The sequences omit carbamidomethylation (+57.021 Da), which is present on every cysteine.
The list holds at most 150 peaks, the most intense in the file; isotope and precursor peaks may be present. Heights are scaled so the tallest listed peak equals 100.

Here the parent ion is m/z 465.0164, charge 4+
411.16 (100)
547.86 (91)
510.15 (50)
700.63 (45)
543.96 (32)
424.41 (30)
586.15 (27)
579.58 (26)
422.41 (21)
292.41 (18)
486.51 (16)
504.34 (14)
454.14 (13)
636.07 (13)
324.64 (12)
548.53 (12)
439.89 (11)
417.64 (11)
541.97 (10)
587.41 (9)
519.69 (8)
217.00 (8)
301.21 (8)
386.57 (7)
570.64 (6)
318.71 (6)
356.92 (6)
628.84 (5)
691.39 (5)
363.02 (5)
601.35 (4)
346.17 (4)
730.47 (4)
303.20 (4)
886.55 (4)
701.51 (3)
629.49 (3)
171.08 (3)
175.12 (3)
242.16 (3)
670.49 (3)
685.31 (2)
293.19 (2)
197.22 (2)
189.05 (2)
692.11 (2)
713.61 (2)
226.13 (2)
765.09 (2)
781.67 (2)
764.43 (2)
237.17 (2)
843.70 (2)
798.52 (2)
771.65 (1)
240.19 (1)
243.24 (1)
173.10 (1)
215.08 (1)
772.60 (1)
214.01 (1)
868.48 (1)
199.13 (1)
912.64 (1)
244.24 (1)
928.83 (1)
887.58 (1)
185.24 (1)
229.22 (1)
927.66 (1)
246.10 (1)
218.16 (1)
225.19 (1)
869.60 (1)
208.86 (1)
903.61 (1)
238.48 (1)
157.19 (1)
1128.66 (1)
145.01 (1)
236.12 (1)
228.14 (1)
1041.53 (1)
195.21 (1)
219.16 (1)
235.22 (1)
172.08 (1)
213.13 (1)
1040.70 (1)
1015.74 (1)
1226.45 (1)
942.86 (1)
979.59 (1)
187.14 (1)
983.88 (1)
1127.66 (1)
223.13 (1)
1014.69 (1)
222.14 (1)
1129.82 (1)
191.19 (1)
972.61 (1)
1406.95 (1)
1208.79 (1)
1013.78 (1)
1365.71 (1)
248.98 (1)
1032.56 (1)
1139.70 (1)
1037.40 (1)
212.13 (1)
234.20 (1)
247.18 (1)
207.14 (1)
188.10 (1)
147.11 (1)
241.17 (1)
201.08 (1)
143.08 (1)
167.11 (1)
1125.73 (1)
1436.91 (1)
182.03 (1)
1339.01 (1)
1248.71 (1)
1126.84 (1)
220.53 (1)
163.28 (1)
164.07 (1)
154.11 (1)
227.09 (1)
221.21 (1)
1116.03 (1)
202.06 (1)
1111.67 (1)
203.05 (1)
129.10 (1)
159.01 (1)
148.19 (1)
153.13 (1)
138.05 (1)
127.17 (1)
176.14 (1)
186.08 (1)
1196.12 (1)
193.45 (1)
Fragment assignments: 175.12 -> y1 +R, 303.20 -> y2 +K, 601.35 -> y5 +QGI, 301.21 -> y5(2+), 730.47 -> y6 +E, 422.41 -> y7(2+) +I, 486.51 -> y8(2+) +K, 324.64 -> y8(3+), 543.96 -> y9(2+) +D, 363.02 -> y9(3+), 579.58 -> y10(2+) +A, 636.07 -> y11(2+) +I, 424.41 -> y11(3+), 700.63 -> y12(2+) +E, 510.15 -> y13(3+) +K, 547.86 -> y14(3+) +I, 586.15 -> y15(3+) +D, 217.00 -> b2 +TD, 587.41 -> b5 +IKE, 886.55 -> b8 +IAD, 628.84 -> b11(2+) +KIE, 691.39 -> y12-H2O(2+), 541.97 -> y14-H2O(3+), 189.05 -> a2, 887.58 -> b8+i
Proposed peptide: TDIKEIADKIEQGIKR - 0.99
Calculated monoisotopic mass: 1856.0367 Da
Precursor mass error: -0.1 ppm
Backbone bonds with an ion: 13 of 15
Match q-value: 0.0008
Measured neutral mass: 1856.036 Da

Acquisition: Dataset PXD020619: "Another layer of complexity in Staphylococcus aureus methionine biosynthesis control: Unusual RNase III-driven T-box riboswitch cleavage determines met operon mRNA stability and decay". The sample comes from Staphylococcus aureus subsp. aureus str. Newman. Sample details: strain: Newman; material: cells; medium: chemically defined medium without methionine; treatment: methionine addition after methionine deprivation; dose: 10 mM methionine. The protein sample was treated with trypsin for digestion. The fragment scans are low resolution (about ±0.5 m/z).